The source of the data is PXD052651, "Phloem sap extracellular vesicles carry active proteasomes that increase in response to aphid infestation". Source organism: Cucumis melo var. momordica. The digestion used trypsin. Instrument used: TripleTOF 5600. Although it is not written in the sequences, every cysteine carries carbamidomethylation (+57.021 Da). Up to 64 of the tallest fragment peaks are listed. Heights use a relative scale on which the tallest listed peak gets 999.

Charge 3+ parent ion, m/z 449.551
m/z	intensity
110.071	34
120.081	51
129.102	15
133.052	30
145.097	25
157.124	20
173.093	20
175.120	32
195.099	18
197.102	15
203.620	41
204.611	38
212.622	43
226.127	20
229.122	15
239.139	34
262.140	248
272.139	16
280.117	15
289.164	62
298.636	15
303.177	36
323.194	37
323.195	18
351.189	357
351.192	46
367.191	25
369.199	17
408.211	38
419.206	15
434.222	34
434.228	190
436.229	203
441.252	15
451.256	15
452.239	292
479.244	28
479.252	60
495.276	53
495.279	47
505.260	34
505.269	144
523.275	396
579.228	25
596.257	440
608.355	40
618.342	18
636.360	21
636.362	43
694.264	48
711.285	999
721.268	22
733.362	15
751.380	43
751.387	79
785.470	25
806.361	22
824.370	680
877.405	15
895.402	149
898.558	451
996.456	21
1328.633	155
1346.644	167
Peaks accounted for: 175.120 = y1 +R | 289.164 = y2 +N | 436.229 = y3 +F | 596.257 = y4 +C | 298.636 = y4++ | 711.285 = y5 +D | 824.370 = y6 +L | 895.402 = y7 +A | 996.456 = y8 +T | 351.189 = b3 +RGH | 452.239 = b4 +T | 523.275 = b5 +A | 262.140 = b5++ | 636.360 = b6 +L | 751.387 = b7 +D | 272.139 = y2-NH3 | 419.206 = y3-NH3 | 579.228 = y4-NH3 | 694.264 = y5-NH3 | 806.361 = y6-H2O | 877.405 = y7-H2O | 197.102 = b2-NH3 | 434.228 = b4-H2O | 505.260 = b5-H2O | 618.342 = b6-H2O | 733.362 = b7-H2O | 367.191 = b7-H2O++ | 323.194 = a3 | 495.279 = a5 | 1346.644 = parent | 145.097 = internal TA-CO | 173.093 = internal TA | 110.071 = imm(H) | 120.081 = imm(F)
Proposed sequence: RGHTALDCFNR
ID confidence: 99%
PTMs: only the fixed ones
Chemical formula: C55H87N21O17S
Backbone bonds with an ion: 8 of 10
Precursor neutral mass: 1345.631 Da